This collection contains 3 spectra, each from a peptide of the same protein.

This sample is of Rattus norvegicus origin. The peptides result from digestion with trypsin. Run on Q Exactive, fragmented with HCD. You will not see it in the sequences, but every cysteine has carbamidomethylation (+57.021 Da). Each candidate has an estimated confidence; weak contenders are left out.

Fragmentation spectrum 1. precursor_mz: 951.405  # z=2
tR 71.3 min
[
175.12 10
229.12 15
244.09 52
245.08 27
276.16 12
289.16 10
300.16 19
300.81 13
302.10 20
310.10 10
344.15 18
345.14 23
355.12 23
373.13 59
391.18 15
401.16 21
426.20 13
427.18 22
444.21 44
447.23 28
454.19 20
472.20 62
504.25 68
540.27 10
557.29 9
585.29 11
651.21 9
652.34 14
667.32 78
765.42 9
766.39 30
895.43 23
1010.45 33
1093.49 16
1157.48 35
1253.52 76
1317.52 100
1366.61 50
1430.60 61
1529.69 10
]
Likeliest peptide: AGDEVICM(ox)DEVYGGTNR (confidence 99%)
Marked peaks: y1 at 175.12, y2 at 289.16, y4 at 447.23, y5 at 504.25, y6 at 667.32, y7 at 766.39, y8 at 895.43, y9 at 1010.45, y10 at 1157.48, y11 at 1317.52, y12 at 1430.60, y13 at 1529.69, b3 at 244.09, b4 at 373.13, b5 at 472.20, b6 at 585.29, y10-CH4SO at 1093.49, y11-CH4SO at 1253.52, y12-CH4SO at 1366.61, b4-H2O at 355.12, b5-H2O at 454.19, a4 at 345.14, a5 at 444.21, a6 at 557.29, internal EV at 229.12, internal DE at 245.08, internal GDE at 302.10, internal DEV at 344.15, internal GDEV at 401.16

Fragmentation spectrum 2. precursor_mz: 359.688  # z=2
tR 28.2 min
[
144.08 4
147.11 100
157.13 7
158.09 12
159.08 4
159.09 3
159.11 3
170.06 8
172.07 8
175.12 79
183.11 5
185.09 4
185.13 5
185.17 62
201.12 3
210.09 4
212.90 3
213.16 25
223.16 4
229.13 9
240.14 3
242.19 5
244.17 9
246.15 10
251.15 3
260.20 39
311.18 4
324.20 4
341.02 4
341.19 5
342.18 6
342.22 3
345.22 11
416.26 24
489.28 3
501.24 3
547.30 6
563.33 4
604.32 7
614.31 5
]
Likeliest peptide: NGMAVAR (confidence 99%)
Marked peaks: y1 at 175.12, y2 at 246.15, y3 at 345.22, y4 at 416.26, y5 at 547.30, y6 at 604.32, b2 at 172.07, y1-NH3 at 158.09, y2-NH3 at 229.13, a2 at 144.08

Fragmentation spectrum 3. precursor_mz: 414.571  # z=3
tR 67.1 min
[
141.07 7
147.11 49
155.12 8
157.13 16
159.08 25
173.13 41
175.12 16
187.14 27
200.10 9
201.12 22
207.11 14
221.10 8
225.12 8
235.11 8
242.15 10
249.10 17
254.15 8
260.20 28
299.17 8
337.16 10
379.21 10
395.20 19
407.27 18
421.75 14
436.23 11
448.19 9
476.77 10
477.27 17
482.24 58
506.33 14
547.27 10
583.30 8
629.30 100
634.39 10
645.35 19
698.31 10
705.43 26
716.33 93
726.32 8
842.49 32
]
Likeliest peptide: GTLQHAQVFLK (confidence 99%)
Marked peaks: y1 at 147.11, y2 at 260.20, y3 at 407.27, y4 at 506.33, y5 at 634.39, y6 at 705.43, y7 at 842.49, y7^2 at 421.75, b2 at 159.08, y8-NH3^2 at 477.27, b2-H2O at 141.07, b3-H2O at 254.15, internal AQV at 299.17, internal QHA at 337.16, internal LQH at 379.21, internal HAQV at 436.23

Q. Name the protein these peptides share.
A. Cystathionine gamma-lyase (Cth, P18757).

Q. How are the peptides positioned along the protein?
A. AGDEVICMDEVYGGTNR (102-118), NGMAVAR (271-277), GTLQHAQVFLK (319-329).

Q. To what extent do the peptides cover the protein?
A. Sequence coverage is 9% (35 of 398 residues).